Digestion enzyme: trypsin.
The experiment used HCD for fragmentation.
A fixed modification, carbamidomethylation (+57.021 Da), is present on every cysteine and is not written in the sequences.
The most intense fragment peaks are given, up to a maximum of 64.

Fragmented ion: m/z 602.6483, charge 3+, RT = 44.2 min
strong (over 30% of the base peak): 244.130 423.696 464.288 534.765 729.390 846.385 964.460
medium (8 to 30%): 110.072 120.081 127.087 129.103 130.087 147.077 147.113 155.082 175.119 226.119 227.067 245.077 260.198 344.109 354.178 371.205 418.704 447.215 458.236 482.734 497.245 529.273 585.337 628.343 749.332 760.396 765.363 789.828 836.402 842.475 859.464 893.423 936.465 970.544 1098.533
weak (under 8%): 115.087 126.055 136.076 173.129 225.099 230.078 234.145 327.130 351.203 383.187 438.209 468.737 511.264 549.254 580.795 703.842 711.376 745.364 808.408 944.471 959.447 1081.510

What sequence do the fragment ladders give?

Precursor (3+) at m/z 602.6483: neutral mass 1804.923 Da.

Take water plus a proton (19.018) as the start and read the y series from the C-terminus:
y1 147.113: +128.095 = K
y2 234.145: +87.032 = S
y3 371.205: +137.060 = H
y4 458.236: +87.031 = S
y5 529.273: +71.037 = A
y6 628.343: +99.070 = V
y7 729.390: +101.047 = T
y8 842.475: +113.085 = L/I
What remains between the final y ion and the whole peptide (MH+)? 963.46 = a stretch that the mass alone does not identify

b ladder, read from the N-terminal end, beginning with a proton (1.007):
b2 155.082: +154.075 = perhaps G + P (order unknown)
b3 226.119: +71.037 = A
b5 497.245: +271.126 = perhaps D + R (order unknown)
b? 765.363: +268.118 = perhaps H + M (order unknown)
b? 836.402: +71.039 = A
b? 893.423: +57.021 = G
b? 964.460: +71.037 = A

Partial sequence: <gap 154.075>A<gap 271.126><gap 268.118>AGALTVASHSK. Mass does not tell L from I, so L stands for either.

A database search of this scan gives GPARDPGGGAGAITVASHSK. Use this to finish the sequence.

154.075 = GP (calculated 154.074)
271.126 = RD (calculated 271.128)
268.118 = PGGG (calculated 268.117)
Calculated mass 1804.918 Da; observed 1804.923 Da.

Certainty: secure, 99%
Marked peaks:
  110.072 imm. H
  127.087 a2
  129.103 y1-H2O
  130.087 y1-NH3
  147.113 y1
  155.082 b2
  225.099 int(SH)
  226.119 b3
  234.145 y2
  327.130 int(DPGG)
  354.178 y3-NH3
  371.205 y3
  383.187 b9++
  418.704 b10++
  438.209 b11-H2O++
  447.215 b11++
  458.236 y4
  482.734 b12++
  497.245 b5
  511.264 y5-H2O
  529.273 y5
  580.795 b14-H2O++
  628.343 y6
  711.376 y7-H2O
  729.390 y7
  765.363 b9
  808.408 a10
  836.402 b10
  842.475 y8
  893.423 b11
  936.465 a12
  964.460 b12